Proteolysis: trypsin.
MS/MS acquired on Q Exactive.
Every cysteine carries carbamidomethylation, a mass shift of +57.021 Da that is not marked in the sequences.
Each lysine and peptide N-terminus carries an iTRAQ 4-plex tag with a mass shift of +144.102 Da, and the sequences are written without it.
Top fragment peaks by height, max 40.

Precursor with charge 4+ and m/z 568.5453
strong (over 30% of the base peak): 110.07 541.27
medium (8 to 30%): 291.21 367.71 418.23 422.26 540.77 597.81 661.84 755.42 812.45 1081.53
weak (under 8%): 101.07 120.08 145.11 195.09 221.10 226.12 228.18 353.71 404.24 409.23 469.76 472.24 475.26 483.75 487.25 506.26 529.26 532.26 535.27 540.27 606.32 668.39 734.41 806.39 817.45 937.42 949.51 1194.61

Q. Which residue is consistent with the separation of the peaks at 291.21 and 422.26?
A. The residue mass of methionine (M) is 131.04, which matches the gap of 131.05.

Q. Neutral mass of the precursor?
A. The neutral mass is 2270.152 Da, from (m/z − 1.00728) × 4.

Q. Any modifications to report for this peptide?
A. No, there is none to report.

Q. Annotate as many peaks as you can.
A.
b7^2+: 541.27
H immonium: 110.07
y1: 291.21
y2: 422.26
y6: 812.45
b7: 1081.53
b9^2+: 661.84
b5^2+: 418.23
b8^2+: 597.81
b4^2+: 367.71
y5: 755.42
y4: 668.39
int(HG): 195.09
cleaved tag: 145.11
b6^2+: 483.75
y7^2+: 475.26
b11^3+: 506.26
Q immonium: 101.07
F immonium: 120.08
b8: 1194.61
b5-H2O^2+: 409.23
b12^3+: 535.27
b7-H2O^2+: 532.26
b4: 734.41
y7: 949.51
b10^3+: 487.25
b5-H2O: 817.45

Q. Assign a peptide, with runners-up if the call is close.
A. MKGETMDLQHGSVFMK (secure)